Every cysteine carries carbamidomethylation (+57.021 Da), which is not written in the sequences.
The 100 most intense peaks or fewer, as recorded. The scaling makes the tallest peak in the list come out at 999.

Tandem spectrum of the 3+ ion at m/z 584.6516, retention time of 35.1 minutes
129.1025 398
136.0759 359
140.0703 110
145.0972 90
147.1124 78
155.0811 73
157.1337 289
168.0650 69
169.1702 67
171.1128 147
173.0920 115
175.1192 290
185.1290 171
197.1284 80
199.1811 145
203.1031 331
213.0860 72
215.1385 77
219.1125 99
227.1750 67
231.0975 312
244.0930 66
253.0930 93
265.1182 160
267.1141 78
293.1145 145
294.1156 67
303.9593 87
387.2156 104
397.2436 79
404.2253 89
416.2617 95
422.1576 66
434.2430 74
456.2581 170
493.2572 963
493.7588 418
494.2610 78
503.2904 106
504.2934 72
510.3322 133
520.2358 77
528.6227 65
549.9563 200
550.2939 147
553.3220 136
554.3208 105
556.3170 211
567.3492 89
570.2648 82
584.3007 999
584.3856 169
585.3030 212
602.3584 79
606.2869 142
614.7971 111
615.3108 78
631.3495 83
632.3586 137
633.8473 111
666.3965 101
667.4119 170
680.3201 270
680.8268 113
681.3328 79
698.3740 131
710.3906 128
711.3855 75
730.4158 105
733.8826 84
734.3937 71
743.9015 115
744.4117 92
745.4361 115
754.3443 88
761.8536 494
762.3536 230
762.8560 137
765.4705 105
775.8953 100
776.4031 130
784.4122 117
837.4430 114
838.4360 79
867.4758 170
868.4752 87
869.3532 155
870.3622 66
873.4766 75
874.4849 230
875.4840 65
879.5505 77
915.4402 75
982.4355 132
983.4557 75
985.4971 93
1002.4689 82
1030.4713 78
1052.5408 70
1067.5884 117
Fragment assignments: a2 = 157.1337, y1 = 175.1192, b2 = 185.1290, y7²⁺ = 434.2430, y5 = 602.3584, y11²⁺ = 633.8473, y12²⁺ = 698.3740, y6 = 730.4158, y13²⁺ = 733.8826, y14-NH3²⁺ = 775.8953, y14-NH3²⁺ 13C = 776.4031, y14²⁺ = 784.4122, y7 = 867.4758, y7 13C = 868.4752, y9 = 1067.5884
Best candidate: LATAEAQSLHQQVLSR (0.99)
PTMs: none
Elemental formula: C74H126N24O25
Explained intensity: 14%
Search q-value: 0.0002

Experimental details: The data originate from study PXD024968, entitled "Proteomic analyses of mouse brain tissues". The biological material was derived from Mus musculus. Protease used: trypsin. Instrument: Q Exactive HF; fragmentation: HCD.